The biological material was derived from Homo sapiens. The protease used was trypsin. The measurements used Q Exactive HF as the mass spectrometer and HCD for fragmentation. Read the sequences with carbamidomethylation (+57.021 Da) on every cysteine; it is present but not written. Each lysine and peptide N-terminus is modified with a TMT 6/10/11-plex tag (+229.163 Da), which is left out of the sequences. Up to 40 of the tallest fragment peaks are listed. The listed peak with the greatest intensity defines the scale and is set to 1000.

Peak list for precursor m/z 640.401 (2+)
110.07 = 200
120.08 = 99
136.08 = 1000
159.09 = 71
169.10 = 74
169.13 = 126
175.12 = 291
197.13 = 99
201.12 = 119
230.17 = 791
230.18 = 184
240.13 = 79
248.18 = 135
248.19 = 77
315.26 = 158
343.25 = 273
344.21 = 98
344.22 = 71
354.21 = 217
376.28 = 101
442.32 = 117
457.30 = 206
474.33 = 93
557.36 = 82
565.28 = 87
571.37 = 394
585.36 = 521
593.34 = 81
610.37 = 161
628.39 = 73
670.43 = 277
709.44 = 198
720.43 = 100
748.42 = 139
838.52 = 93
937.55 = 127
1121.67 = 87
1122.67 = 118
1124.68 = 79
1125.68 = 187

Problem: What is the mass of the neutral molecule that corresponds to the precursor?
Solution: Computed: 1278.787 Da. Method: (m/z − 1.00728) × 2.

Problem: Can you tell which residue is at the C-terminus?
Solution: Residue: arginine (R).

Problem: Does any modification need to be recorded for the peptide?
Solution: No.

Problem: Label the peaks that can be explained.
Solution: y1 (175.12), y6 (610.37), y7 (709.44), y9 (937.55), b1 (343.25), b2 (442.32), b3 (571.37), b4 (670.43), b6 (838.52), y3-NH3 (354.21), y6-NH3 (593.34), a1 (315.26), int PAA (240.13), intact tag (230.17)

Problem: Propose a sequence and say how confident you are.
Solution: LVEVPAAPVR, probability 0.99

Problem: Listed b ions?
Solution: b1, b2, b3, b4 and b6.

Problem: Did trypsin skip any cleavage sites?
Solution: No, none.